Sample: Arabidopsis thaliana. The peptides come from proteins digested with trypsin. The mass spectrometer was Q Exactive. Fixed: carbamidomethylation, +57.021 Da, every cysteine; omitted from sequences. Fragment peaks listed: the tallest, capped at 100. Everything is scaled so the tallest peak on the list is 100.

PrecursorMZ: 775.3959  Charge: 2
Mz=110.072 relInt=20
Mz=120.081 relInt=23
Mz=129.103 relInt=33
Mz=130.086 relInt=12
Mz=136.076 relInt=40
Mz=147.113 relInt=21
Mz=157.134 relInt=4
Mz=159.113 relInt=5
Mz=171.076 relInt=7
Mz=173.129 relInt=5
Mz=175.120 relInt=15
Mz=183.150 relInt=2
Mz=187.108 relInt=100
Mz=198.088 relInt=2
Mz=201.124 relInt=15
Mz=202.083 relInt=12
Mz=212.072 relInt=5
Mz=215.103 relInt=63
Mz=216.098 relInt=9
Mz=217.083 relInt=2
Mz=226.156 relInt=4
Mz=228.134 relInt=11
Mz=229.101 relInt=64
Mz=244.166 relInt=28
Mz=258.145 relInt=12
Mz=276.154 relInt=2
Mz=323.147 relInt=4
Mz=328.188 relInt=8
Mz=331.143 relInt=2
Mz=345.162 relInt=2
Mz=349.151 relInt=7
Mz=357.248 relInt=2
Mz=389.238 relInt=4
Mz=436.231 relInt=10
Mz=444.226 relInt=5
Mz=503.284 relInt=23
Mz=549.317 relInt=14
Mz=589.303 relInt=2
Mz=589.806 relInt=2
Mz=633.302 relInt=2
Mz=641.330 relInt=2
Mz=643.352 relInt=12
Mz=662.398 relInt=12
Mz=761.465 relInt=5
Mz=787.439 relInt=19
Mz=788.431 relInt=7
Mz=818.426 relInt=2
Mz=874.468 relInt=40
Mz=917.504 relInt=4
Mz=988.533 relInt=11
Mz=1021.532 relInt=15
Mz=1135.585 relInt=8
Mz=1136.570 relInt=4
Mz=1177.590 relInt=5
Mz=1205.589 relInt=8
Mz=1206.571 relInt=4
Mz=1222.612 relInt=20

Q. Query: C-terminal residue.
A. The residue is lysine (K).

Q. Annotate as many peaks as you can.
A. 147.113 [y1 +K], 276.154 [y2 +E], 389.238 [y3 +L], 503.284 [y4 +N], 787.439 [y7 +GNL], 874.468 [y8 +S], 1021.532 [y9 +F], 1135.585 [y10 +N], 1222.612 [y11 +S], 215.103 [b2 +DV], 328.188 [b3 +I], 129.103 [y1-H2O], 130.086 [y1-NH3], 258.145 [y2-H2O], 1205.589 [y11-NH3], 187.108 [a2], 173.129 [int(IS-CO)], 201.124 [int(IS)], 202.083 [int(SN)], 228.134 [int(NL)], 331.143 [int(SNF-H2O)], 349.151 [int(SNF)], 120.081 [immonium F]

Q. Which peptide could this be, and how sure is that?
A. DVISNFSGNLNLEK
Match confidence: almost certain, 99%

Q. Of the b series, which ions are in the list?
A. b2 and b3.